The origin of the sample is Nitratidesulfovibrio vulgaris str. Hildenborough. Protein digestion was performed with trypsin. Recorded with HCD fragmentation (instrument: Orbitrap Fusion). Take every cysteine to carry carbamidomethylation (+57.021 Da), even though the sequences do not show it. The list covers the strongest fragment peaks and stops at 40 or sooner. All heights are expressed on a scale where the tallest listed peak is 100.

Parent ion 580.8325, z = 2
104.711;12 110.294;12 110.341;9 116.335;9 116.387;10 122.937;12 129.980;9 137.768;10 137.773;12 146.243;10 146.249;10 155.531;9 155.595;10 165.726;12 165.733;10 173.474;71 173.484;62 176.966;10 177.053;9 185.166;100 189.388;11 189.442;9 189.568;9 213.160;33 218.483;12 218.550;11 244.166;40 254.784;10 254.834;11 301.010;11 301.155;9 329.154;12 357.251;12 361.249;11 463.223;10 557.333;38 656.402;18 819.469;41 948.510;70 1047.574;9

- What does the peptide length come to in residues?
  Its length is 10 residues.

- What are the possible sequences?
  IVEYVAELPK
Posterior probability: 99%

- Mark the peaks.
  a2 at 185.166, b2 at 213.160, y2 at 244.166, y3 at 357.251, int(EYVA) at 463.223, y5 at 557.333, y6 at 656.402, y7 at 819.469, y8 at 948.510, y9 at 1047.574